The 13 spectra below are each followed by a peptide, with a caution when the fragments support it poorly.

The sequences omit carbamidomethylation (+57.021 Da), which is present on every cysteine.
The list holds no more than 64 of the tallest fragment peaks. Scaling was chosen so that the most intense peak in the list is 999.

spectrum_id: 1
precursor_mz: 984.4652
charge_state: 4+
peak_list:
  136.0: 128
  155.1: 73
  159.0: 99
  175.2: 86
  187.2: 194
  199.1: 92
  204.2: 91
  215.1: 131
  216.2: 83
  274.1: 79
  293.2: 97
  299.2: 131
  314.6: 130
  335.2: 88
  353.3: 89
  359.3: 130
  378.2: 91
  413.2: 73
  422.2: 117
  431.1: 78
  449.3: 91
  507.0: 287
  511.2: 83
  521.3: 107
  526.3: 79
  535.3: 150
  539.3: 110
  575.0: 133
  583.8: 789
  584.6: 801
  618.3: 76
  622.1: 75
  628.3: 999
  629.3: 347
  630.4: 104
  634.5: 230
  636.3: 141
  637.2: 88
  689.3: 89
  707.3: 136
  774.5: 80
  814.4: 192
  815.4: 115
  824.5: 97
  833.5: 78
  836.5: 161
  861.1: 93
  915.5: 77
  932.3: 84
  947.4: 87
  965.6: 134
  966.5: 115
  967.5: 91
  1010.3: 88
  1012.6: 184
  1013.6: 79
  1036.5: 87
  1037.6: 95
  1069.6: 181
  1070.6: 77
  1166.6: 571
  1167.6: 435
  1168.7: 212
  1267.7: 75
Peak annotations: 175.2 y1 | 359.3 y3 | 628.3 y6 | 814.4 y7 | 915.5 y8 | 1012.6 y9 | 507.0 y9^2 | 1069.6 y10 | 535.3 y10^2 | 1166.6 y11 | 583.8 y11^2 | 1267.7 y12 | 634.5 y12^2 | 215.1 b2 | 378.2 b3 | 636.3 b5 | 707.3 b6 | 836.5 b7 | 1036.5 b9 | 824.5 y16-98^2 | 618.3 b5-18 | 689.3 b6-18 | 947.4 b8-18 | 187.2 a2 | 965.6 y18^2 or b8 | 136.0 Imm-Y | 159.0 Imm-W | 629.3 y6+i | 815.4 y7+i | 1070.6 y10+i | 1167.6 y11+i
Plausible peptides:
1. TLYEEAEEANDLSQQVANLAIS[Phospho]PTTPGPTWPGDALR: fair
2. TLYEEAEEANDLS[Phospho]QQVANLAISPTTPGPTWPGDALR: speculative
Too few site-determining ions to place the modification firmly.
From protein: Neurochondrin (NCDN, Q9UBB6)

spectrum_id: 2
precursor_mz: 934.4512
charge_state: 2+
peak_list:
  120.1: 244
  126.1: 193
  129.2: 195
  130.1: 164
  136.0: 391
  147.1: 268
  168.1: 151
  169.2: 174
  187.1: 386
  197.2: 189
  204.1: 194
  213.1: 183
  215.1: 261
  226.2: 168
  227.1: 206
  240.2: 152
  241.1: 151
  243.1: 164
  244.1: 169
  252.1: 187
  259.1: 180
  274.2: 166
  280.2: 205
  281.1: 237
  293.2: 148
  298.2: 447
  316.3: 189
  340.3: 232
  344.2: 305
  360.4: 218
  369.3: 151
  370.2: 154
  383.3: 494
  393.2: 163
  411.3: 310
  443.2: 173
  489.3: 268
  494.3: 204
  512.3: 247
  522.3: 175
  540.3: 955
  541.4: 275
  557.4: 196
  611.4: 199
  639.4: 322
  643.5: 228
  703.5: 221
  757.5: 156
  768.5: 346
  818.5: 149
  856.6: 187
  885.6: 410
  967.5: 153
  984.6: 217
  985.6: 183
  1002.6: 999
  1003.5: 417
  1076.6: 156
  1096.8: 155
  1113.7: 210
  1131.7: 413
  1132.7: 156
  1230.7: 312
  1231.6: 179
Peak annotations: 147.1 y1 | 360.4 y3 | 489.3 y4 | 703.5 y6 | 818.5 y7 | 1002.6 y9 | 1131.7 y10 | 1230.7 y11 | 215.1 b2 | 129.2 y1-18 | 984.6 y9-18 | 1113.7 y10-18 | 197.2 b2-18 | 298.2 b3-98 | 411.3 b4-98 | 540.3 b5-98 | 639.4 b6-98 | 768.5 b7-98 | 187.1 a2 | 885.6 p-98^2 | 541.4 b5-98+i | 1003.5 y9+i | 1132.7 y10+i | 1231.6 y11+i
Plausible peptides:
1. TIT[Phospho]LEVEPSDTIENVK: good
2. T[Phospho]ITLEVEPSDTIENVK: speculative
Too few site-determining ions to place the modification firmly.
Theoretical neutral mass: 1866.8864 Da

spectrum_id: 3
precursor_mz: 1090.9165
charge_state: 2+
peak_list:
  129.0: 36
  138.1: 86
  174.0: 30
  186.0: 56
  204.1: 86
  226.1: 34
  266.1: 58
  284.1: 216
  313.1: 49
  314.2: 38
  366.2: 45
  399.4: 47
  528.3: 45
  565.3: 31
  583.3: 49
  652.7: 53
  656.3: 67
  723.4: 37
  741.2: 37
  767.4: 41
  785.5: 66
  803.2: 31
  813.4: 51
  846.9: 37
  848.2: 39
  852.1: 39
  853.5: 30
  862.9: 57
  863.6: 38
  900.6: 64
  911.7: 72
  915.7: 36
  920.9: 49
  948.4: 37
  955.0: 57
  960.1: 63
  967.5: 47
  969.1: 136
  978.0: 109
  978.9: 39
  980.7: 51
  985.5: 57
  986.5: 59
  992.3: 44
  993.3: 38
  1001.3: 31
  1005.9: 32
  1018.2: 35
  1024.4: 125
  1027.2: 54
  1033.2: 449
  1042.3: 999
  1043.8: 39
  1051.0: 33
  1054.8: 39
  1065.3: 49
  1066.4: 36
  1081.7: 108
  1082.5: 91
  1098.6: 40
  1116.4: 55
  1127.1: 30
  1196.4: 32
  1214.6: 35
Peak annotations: 284.1 y2 | 399.4 y3 | 528.3 y4 | 656.3 y5 | 785.5 y6 | 1116.4 y9 | 583.3 b5 | 1065.3 b9 | 129.0 y1-18 | 266.1 y2-18 | 767.4 y6-18 | 1098.6 y9-18 | 1214.6 y10-17 | 978.0 y17-98^2 | 226.1 b2-18 | 565.3 b5-18 | 723.4 b7-98 | 803.2 b7-18 | 967.5 b9-98 | 969.1 b17-98^2 or y16^2 | 1042.3 p-98^2 | 1081.7 p-18^2 | 1066.4 b9+i
Plausible peptides:
1. KDDSHS[Phospho]AEDSEDEKEDHK: fair
2. KDDSHSAEDS[Phospho]EDEKEDHK: speculative
3. KDDS[Phospho]HSAEDSEDEKEDHK: speculative
Too few site-determining ions to place the modification firmly.
From protein: Nuclear ubiquitous casein and cyclin-dependent kinase substrate 1 (NUCKS1, Q9H1E3)

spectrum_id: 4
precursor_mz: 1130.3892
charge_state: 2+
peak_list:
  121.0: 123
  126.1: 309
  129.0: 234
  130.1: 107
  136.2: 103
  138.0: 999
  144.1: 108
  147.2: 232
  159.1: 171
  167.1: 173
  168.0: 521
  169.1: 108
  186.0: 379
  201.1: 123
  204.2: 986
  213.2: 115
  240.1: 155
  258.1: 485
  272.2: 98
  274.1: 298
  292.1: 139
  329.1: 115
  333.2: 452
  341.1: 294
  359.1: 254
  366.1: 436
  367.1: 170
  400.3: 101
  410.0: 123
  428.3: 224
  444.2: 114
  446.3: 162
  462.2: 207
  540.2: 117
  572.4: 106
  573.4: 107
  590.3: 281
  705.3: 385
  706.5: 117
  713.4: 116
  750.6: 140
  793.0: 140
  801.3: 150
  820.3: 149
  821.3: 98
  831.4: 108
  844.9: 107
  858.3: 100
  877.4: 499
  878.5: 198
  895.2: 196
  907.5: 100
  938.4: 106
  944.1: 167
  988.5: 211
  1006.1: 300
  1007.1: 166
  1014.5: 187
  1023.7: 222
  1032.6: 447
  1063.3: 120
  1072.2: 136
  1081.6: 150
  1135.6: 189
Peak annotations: 147.2 y1 | 333.2 y3 | 462.2 y4 | 590.3 y5 | 705.3 y6 | 820.3 y7 | 877.4 y8 | 1006.1 y9 | 1135.6 y10 | 159.1 b2 | 258.1 b3 | 359.1 b4 | 446.3 b5 | 129.0 y1-18 | 444.2 y4-18 | 240.1 b3-18 | 341.1 b4-18 | 428.3 b5-18 | 801.3 a8 | 1081.6 p-98^2 | 821.3 y7+i | 878.5 y8+i | 1007.1 y9+i
Plausible peptides:
1. TGVTSTS[Phospho]DS[Phospho]EEEGDDQEGEK: tentative
2. TGVTST[Phospho]SDS[Phospho]EEEGDDQEGEK: speculative
3. TGVTST[Phospho]S[Phospho]DSEEEGDDQEGEK: speculative
Too few site-determining ions to place the modification firmly.
From protein: PC4 and SFRS1-interacting protein (PSIP1, O75475)

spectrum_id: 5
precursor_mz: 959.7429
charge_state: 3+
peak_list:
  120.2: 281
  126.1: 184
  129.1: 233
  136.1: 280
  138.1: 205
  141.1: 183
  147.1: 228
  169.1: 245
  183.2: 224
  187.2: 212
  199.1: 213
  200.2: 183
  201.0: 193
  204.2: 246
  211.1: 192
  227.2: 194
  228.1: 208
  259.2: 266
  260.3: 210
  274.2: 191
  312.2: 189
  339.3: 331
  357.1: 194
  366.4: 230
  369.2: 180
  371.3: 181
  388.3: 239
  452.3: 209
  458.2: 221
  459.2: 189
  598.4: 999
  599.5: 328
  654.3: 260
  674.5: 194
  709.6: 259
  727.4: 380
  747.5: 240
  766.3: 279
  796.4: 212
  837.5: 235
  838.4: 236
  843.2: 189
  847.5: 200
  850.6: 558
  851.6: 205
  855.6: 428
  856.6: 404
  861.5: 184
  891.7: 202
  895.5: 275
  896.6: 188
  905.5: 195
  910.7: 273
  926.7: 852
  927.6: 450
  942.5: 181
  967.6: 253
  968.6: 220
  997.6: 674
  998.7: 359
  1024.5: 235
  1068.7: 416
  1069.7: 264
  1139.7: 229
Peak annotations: 147.1 y1 | 260.3 y2 | 388.3 y3 | 598.4 y5 | 727.4 y6 | 855.6 y7 | 926.7 y8 | 997.6 y9 | 1068.7 y10 | 1139.7 y11 | 766.3 b6 | 895.5 b7 | 1024.5 b8 | 905.5 b15^2 | 371.3 y3-17 | 837.5 y7-18 | 211.1 b2-18 | 796.4 b13-18^2 | 967.6 b17-18^2 | 599.5 y5+i | 896.6 b7+i | 998.7 y9+i | 1069.7 y10+i
Plausible peptides:
1. DIRS[Phospho]DVEES[Phospho]DSSEEAAAAQEPLQLK: speculative
2. DIRS[Phospho]DVEESDS[Phospho]SEEAAAAQEPLQLK: speculative
3. DIRS[Phospho]DVEESDSS[Phospho]EEAAAAQEPLQLK: speculative
Too few site-determining ions to place the modification firmly.
From protein: Ceramide synthase 4 (CERS4, Q9HA82)

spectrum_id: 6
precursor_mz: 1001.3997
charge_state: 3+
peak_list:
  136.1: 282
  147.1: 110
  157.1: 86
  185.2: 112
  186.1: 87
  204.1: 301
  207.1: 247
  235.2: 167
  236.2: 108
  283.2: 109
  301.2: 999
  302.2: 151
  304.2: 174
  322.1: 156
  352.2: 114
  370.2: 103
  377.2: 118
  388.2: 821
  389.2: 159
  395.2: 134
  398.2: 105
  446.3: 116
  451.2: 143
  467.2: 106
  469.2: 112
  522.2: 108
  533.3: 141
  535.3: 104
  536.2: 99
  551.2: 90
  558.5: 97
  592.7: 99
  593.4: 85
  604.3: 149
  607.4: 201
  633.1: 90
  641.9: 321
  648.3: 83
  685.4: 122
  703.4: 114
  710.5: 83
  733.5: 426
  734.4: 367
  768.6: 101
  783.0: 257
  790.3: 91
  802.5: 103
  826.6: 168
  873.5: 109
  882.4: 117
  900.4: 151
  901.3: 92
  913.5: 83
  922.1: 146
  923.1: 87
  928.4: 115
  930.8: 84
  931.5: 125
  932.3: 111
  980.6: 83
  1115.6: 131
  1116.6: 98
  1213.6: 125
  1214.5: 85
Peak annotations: 147.1 y1 | 204.1 y2 | 301.2 y3 | 388.2 y4 | 535.3 y5 | 733.5 y7 | 900.4 y8 | 1213.6 y11 | 607.4 y11^2 | 783.0 y14^2 | 826.6 y15^2 | 235.2 b2 | 322.1 b3 | 703.4 b6 | 790.3 b7 | 768.6 b14^2 | 283.2 y3-18 | 370.2 y4-18 | 802.5 y8-98 | 1115.6 y11-98 | 641.9 y12-98^2 | 304.2 b3-18 | 467.2 b4-18 | 604.3 a5 | 882.4 y8-18 or y17-98^2 | 931.5 y9-98 or y17^2 | 136.1 Imm-Y | 389.2 y4+i | 901.3 y8+i | 1214.5 y11+i
Plausible peptides:
1. AYSYFASSS[Phospho]PPLSPSS[Phospho]PSES[Phospho]PTFSPGK: good
Theoretical neutral mass: 3001.1749 Da; From protein: Protein bassoon (BSN, Q9UPA5)

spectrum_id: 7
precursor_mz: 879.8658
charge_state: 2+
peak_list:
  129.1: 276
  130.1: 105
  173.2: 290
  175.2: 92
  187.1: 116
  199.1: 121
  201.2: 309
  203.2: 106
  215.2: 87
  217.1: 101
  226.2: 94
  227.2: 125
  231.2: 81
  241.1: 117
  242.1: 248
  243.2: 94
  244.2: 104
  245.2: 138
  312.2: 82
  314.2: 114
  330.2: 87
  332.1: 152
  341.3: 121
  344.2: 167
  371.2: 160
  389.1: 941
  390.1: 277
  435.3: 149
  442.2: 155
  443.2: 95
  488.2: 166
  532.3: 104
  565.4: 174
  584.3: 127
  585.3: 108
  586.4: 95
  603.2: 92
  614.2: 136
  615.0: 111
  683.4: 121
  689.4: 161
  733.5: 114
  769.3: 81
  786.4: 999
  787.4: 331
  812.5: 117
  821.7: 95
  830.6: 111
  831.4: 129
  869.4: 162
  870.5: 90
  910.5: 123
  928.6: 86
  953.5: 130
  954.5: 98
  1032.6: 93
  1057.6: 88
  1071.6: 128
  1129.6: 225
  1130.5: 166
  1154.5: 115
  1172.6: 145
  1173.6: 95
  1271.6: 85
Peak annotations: 175.2 y1 | 689.4 y6 | 786.4 y7 | 1130.5 y9 | 201.2 b2 | 330.2 b3 | 532.3 b5 | 488.2 y4-17 | 869.4 y8-98 | 435.3 y8-98^2 | 1129.6 y10-98 | 312.2 b3-18 | 1271.6 b12-98 | 173.2 a2 | 787.4 y7+i | 870.5 y8-98+i
Plausible peptides:
1. SLEDSPYT[Phospho]PPSDSQR: firm
Theoretical neutral mass: 1757.7145 Da; From protein: WD repeat-containing protein 17 (WDR17, Q8IZU2)

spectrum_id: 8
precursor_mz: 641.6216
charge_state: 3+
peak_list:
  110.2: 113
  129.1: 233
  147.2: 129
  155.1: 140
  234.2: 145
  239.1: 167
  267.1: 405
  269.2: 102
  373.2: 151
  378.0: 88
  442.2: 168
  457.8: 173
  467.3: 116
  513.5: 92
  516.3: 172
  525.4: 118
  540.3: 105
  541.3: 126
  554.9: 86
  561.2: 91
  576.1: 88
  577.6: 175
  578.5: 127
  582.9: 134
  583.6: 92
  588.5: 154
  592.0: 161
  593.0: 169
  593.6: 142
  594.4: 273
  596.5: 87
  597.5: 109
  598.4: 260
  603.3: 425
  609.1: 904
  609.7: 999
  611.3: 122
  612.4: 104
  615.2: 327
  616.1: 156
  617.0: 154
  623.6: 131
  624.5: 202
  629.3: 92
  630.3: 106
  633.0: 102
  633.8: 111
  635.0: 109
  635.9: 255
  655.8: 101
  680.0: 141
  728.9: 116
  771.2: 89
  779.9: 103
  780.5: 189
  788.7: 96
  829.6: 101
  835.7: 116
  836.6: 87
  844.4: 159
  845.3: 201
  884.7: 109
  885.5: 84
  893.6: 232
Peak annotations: 147.2 y1 | 234.2 y2 | 516.3 y5 | 630.3 y6 | 583.6 y10^2 | 728.9 y13^2 | 893.6 y16^2 | 267.1 b2 | 467.3 b4 | 457.8 b8^2 | 845.3 b15^2 | 129.1 y1-18 | 598.4 b11-98^2 | 239.1 a2 | 603.3 b6-18 or y11-98^2 | 609.1 p-98^3 | 635.9 p-18^3
Plausible peptides:
1. HEEAPGHRPT[Phospho]TNPNASK: tentative
2. HEEAPGHRPTT[Phospho]NPNASK: tentative
Too few site-determining ions to place the modification firmly.
From protein: Cysteine and glycine-rich protein 1 (CSRP1, P21291)

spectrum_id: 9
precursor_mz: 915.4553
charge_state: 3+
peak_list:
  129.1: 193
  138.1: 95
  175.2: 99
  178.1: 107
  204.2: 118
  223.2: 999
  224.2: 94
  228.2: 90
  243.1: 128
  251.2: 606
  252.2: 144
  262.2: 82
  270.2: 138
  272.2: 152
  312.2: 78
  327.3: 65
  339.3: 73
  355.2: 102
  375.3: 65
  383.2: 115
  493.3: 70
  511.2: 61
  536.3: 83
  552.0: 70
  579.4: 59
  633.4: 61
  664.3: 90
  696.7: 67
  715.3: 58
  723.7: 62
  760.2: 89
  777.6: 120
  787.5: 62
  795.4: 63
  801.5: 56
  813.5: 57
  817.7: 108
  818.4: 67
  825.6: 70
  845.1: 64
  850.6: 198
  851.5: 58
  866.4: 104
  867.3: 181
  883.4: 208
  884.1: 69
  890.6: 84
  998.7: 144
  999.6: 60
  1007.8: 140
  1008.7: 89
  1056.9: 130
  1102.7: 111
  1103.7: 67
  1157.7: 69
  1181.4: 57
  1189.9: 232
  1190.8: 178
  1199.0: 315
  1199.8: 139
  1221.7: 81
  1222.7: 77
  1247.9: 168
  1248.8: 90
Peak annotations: 175.2 y1 | 312.2 y2 | 536.3 y4 | 664.3 y5 | 777.6 y6 | 890.6 y7 | 1102.7 y9 | 1056.9 y19^2 | 1247.9 y23^2 | 251.2 b2 | 633.4 b6 | 223.2 a2 | 801.5 a8 | 1007.8 y19-98^2 or y18^2 | 1199.0 y22^2 or y23-98^2 | 1103.7 y9+i
Plausible peptides:
1. HIPTALPVSGTLSS[Phospho]SNPDLLQSHHR: speculative
2. HIPTALPVSGTLSSS[Phospho]NPDLLQSHHR: speculative
3. HIPTALPVSGTLS[Phospho]SSNPDLLQSHHR: speculative
4. HIPTALPVS[Phospho]GTLSSSNPDLLQSHHR: speculative
Too few site-determining ions to place the modification firmly.

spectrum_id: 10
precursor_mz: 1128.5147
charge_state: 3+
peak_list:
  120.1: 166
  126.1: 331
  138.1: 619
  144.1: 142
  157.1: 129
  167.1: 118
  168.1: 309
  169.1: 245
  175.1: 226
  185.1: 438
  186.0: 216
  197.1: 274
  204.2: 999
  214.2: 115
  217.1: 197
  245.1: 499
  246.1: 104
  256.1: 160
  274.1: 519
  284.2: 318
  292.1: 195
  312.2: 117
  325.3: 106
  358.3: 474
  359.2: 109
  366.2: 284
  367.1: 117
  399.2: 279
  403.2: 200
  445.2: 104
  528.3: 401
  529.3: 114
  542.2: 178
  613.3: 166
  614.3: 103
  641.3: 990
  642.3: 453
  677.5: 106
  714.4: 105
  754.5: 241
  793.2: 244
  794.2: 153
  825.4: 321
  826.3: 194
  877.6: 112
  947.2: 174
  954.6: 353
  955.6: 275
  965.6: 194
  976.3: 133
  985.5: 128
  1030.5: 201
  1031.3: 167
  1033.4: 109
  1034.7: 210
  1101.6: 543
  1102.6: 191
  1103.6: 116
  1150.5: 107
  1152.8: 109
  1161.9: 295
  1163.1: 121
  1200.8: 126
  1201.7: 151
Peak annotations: 175.1 y1 | 312.2 y2 | 399.2 y3 | 641.3 y5 | 754.5 y6 | 825.4 y7 | 954.6 y8 | 1101.6 y9 | 1033.4 y18^2 | 185.1 b2 | 284.2 b3 | 167.1 b2-18 | 965.6 b10-98 | 256.1 a3 | 613.3 a6 | 157.1 a2 or y1-18 | 528.3 b5 or y4 | 120.1 Imm-F | 642.3 y5+i | 826.3 y7+i | 955.6 y8+i | 1102.6 y9+i
Plausible peptides:
1. SPVPFLPGTS[Phospho]PSADGPDSFSCVFEAILESHR: tentative
2. SPVPFLPGTSPS[Phospho]ADGPDSFSCVFEAILESHR: speculative
3. SPVPFLPGTSPSADGPDSFS[Phospho]CVFEAILESHR: speculative
Too few site-determining ions to place the modification firmly.
From protein: PH and SEC7 domain-containing protein 1 (PSD, A5PKW4)

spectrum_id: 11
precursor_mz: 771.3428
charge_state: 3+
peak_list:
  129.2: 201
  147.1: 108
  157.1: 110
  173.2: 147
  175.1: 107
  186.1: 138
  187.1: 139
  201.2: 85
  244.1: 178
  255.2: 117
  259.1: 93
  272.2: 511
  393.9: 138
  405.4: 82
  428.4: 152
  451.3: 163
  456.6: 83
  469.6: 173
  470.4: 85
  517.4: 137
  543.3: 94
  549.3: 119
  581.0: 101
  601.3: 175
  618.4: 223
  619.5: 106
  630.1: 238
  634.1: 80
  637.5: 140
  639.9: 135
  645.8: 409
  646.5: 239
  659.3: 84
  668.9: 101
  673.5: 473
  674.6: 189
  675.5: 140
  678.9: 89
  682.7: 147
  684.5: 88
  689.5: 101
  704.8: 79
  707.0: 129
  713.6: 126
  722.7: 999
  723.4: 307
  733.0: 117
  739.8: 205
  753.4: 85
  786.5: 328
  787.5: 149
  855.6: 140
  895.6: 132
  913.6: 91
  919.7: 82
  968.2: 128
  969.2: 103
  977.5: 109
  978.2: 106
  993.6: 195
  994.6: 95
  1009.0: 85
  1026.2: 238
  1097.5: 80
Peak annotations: -
Plausible peptides: no reliable match

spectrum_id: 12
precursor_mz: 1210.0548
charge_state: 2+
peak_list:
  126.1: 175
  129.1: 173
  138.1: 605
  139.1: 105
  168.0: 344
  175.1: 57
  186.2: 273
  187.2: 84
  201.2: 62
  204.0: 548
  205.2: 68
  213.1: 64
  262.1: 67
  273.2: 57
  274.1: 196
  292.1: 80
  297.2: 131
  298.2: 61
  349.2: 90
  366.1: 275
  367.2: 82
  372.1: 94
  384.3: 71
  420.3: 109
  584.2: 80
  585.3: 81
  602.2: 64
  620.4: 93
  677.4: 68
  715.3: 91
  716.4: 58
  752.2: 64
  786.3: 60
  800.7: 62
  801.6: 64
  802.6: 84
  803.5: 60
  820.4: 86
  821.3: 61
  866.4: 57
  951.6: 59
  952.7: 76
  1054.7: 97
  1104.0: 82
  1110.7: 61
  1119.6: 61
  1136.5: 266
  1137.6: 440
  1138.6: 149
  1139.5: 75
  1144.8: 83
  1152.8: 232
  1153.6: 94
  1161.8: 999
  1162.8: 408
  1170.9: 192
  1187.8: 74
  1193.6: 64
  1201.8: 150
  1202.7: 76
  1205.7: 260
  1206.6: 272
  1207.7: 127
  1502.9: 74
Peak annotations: 175.1 y1 | 262.1 y2 | 349.2 y3 | 420.3 y4 | 620.4 y6 | 677.4 y7 | 952.7 y10 | 1136.5 y12 | 820.4 b8 | 1119.6 y12-17 | 1205.7 y13-98 | 372.1 b4-18 | 715.3 b7-18
Plausible peptides:
1. SNSTETLSPAKS[Phospho]PSSSTGSIASSR: good
2. S[Phospho]NSTETLSPAKSPSSSTGSIASSR: speculative
Too few site-determining ions to place the modification firmly.
Theoretical neutral mass: 2418.0912 Da; From protein: Disintegrin and metalloproteinase domain-containing protein 22 (ADAM22, Q9P0K1)

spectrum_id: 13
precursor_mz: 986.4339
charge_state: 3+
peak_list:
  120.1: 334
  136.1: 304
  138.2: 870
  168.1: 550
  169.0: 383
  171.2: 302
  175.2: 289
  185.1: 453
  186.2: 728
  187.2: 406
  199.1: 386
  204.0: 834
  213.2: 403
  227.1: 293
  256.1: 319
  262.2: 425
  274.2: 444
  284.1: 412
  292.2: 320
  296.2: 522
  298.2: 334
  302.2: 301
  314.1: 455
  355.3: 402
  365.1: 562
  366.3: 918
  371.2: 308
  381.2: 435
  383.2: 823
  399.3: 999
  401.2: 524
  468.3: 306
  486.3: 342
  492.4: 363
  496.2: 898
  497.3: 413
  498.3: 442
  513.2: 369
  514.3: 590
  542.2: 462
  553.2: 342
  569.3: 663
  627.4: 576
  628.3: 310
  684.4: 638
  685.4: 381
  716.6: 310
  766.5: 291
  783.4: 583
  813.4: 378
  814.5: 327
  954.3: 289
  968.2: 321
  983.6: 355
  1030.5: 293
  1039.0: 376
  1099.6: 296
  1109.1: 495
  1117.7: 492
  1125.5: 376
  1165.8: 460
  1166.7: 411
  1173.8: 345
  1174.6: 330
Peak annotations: 175.2 y1 | 262.2 y2 | 399.3 y3 | 498.3 y4 | 569.3 y5 | 813.4 y7 | 983.6 y9 | 314.1 b3 | 401.2 b4 | 514.3 b5 | 627.4 b6 | 783.4 b8 | 185.1 a2 | 684.4 b7 or y6 | 628.3 b6+i
Plausible peptides:
1. DPTSLLGVLQAEADS[Phospho]T[Phospho]SEGLEDAVHSR: speculative
2. DPTSLLGVLQAEADS[Phospho]TS[Phospho]EGLEDAVHSR: speculative
3. DPTSLLGVLQAEADST[Phospho]S[Phospho]EGLEDAVHSR: speculative
Too few site-determining ions to place the modification firmly.
From protein: Inverted formin-2 (INF2, Q27J81)

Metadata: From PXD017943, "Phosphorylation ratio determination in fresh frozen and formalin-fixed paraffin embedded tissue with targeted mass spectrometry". The biological material was derived from Homo sapiens. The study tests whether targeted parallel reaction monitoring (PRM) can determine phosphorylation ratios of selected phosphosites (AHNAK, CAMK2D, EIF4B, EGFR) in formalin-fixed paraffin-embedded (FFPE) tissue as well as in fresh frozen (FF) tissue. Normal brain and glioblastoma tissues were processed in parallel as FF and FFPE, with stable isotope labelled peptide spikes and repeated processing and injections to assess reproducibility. The instrument used was Orbitrap Fusion Lumos. Expect fragment mass errors of up to 0.5 m/z.